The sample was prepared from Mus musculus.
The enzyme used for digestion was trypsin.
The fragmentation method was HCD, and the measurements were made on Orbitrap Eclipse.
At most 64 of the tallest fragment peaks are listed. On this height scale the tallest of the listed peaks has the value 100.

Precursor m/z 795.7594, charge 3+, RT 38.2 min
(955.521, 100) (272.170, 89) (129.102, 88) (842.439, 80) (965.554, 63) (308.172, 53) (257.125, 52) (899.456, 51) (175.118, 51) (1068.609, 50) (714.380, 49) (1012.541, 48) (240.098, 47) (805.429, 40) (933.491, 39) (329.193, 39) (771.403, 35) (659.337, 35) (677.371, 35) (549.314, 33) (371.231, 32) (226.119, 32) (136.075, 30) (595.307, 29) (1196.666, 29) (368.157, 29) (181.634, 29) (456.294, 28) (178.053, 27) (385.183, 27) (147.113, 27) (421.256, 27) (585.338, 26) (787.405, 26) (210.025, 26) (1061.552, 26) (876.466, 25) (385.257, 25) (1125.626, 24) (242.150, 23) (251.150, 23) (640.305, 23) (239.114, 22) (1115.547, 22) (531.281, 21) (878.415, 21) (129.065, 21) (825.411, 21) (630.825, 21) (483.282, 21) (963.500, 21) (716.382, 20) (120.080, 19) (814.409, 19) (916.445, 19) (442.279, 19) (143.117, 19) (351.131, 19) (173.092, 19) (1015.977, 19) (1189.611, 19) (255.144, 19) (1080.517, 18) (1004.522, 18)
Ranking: {"(cam)-IHLQQQQQQQLLQEEALPR": "40%", "IH(cam)LQQQQQQQLLQEEALPR": "35%"}
Precursor neutral mass: 2384.256 Da
Identified fragments, assuming the first:
(955.521, 100)(y(8)) (272.170, 89)(y(2)) (129.102, 88)(unassigned) (842.439, 80)(y(7)) (965.554, 63)(unassigned) (308.172, 53)(b(2)) (257.125, 52)(int(QQ)) (899.456, 51)(unassigned) (175.118, 51)(y(1)) (1068.609, 50)(y(9)) (714.380, 49)(y(6)) (1012.541, 48)(unassigned) (240.098, 47)(unassigned) (805.429, 40)(b(6)) (933.491, 39)(b(7)) (329.193, 39)(unassigned) (771.403, 35)(unassigned) (659.337, 35)(b(10) 2+) (677.371, 35)(b(5)) (549.314, 33)(b(4)) (371.231, 32)(unassigned) (226.119, 32)(unassigned) (136.075, 30)(unassigned) (595.307, 29)(b(9) 2+) (1196.666, 29)(y(10)) (368.157, 29)(unassigned) (181.634, 29)(unassigned) (456.294, 28)(y(4)) (178.053, 27)(unassigned) (385.183, 27)(int(QQQ)) (147.113, 27)(unassigned) (421.256, 27)(b(3)) (585.338, 26)(y(5)) (787.405, 26)(unassigned) (210.025, 26)(unassigned) (1061.552, 26)(b(8)) (876.466, 25)(unassigned) (385.257, 25)(y(3)) (1125.626, 24)(unassigned) (242.150, 23)(int(LQ)) (251.150, 23)(int(HL)) (640.305, 23)(unassigned) (239.114, 22)(unassigned) (1115.547, 22)(unassigned) (531.281, 21)(b(8) 2+) (878.415, 21)(unassigned) (129.065, 21)(unassigned) (825.411, 21)(y(7)-NH3) (630.825, 21)(unassigned) (483.282, 21)(unassigned) (963.500, 21)(unassigned) (716.382, 20)(unassigned) (120.080, 19)(unassigned) (814.409, 19)(unassigned) (916.445, 19)(unassigned) (442.279, 19)(unassigned) (143.117, 19)(a(1)) (351.131, 19)(unassigned) (173.092, 19)(unassigned) (1015.977, 19)(unassigned) (1189.611, 19)(b(9)) (255.144, 19)(y(2)-NH3) (1080.517, 18)(unassigned) (1004.522, 18)(unassigned)